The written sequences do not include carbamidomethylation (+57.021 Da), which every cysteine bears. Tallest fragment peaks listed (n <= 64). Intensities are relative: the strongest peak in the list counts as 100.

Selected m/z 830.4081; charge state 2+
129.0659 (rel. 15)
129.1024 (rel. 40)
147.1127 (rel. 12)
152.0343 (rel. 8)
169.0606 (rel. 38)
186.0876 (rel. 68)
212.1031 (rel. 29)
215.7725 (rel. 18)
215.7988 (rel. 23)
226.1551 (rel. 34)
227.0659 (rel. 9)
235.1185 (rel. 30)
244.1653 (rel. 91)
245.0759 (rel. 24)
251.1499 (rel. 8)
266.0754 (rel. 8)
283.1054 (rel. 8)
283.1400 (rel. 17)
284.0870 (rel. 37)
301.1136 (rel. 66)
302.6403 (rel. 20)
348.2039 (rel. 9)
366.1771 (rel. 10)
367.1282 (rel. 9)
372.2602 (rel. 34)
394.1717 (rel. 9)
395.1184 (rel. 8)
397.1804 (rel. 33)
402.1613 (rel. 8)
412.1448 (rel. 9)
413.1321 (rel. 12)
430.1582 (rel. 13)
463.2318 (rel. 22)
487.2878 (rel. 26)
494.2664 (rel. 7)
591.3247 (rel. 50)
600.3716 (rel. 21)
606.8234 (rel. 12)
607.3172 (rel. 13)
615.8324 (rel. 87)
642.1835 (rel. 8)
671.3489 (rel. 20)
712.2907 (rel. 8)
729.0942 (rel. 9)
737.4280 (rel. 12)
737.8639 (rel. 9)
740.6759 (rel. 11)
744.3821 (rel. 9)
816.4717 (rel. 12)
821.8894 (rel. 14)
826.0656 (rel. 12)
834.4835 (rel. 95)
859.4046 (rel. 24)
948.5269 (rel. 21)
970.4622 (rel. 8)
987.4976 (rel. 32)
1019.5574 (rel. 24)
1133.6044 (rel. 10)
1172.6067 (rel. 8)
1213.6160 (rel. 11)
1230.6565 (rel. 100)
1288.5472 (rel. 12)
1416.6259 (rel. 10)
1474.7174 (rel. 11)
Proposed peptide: GQDEPNANPHLDKPK - 99%
Formula: C70H110N22O25
Calculated monoisotopic mass: 1658.8012 Da
Precursor error: +0.2 ppm
Share of listed intensity explained: 83%
Protein: Myoferlin (EmuJ_000825200, A0A068YBK7)
Peaks accounted for: y11 at 1230.6565, y7 at 834.4835, y2 at 244.1653, y11^2+ at 615.8324, b2 at 186.0876, b3 at 301.1136, int PHLDK at 591.3247, y1-H2O at 129.1024, b2-NH3 at 169.0606, b3-NH3 at 284.0870, y2-H2O at 226.1551, y3 at 372.2602, int PNAN at 397.1804, int PH at 235.1185, int PN at 212.1031, y4 at 487.2878, int DE at 245.0759, y9 at 1019.5574, int PHLD at 463.2318, y5 at 600.3716, y8 at 948.5269, y12-H2O^2+ at 671.3489, int PNA at 283.1400, prec-NH3^2+ at 821.8894, b4 at 430.1582, y11-NH3^2+ at 607.3172, b4-NH3 at 413.1321, y6 at 737.4280, y11-H2O^2+ at 606.8234, y1 at 147.1127, y7-H2O at 816.4717, b12 at 1288.5472, y11-NH3 at 1213.6160, y13 at 1474.7174, int HLD at 366.1771, y10 at 1133.6044, b4-H2O at 412.1448, int PHL at 348.2039, int DE-H2O at 227.0659, y13^2+ at 737.8639, a4 at 402.1613, b7 at 712.2907, b3-H2O at 283.1054, int HL at 251.1499

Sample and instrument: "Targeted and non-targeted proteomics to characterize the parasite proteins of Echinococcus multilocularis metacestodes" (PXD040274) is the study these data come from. The sample was sourced from Echinococcus multilocularis. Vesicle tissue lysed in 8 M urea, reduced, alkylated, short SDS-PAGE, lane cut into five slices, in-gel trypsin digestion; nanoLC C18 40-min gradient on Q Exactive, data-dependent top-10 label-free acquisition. Conditions of this sample: material: metacestode vesicle tissue; method: nanoLC C18, Q Exactive, data-dependent label-free. The digest was prepared with trypsin. Note that fragmentation was by HCD.